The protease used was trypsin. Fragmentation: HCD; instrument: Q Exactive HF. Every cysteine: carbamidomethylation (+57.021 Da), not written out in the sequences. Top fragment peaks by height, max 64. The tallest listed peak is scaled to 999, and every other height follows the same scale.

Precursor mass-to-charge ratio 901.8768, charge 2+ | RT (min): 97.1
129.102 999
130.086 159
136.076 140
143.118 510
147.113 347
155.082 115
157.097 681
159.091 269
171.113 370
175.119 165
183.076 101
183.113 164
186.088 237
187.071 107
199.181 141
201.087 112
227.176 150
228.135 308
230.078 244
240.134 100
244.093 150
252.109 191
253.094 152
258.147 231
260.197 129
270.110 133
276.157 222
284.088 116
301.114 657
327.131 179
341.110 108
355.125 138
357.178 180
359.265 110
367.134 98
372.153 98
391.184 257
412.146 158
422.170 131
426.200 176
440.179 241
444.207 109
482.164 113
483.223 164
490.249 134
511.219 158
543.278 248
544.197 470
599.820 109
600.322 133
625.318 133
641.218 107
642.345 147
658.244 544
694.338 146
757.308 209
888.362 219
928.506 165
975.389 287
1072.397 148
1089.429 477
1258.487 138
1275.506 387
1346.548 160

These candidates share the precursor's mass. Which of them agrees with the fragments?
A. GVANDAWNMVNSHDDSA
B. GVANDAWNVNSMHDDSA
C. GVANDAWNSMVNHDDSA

The answer is C.

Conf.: 0.99
Identified fragments: 129.102 a2; 143.118 int(VA-CO); 157.097 b2; 159.091 Imm-W; 171.113 int(VA); 186.088 int(AN); 187.071 int(DA); 228.135 b3; 230.078 int(ND); 252.109 int(NH); 253.094 int(HD); 301.114 int(AND); 367.134 int(NHD); 372.153 int(ANDA); 440.179 b5-NH3; 482.164 int(NHDD); 511.219 b6-NH3; 544.197 y5; 641.218 y6-NH3; 658.244 y6; 757.308 y7; 888.362 y8; 975.389 y9; 1072.397 y10-NH3; 1089.429 y10; 1258.487 y11-NH3; 1275.506 y11; 1346.548 y12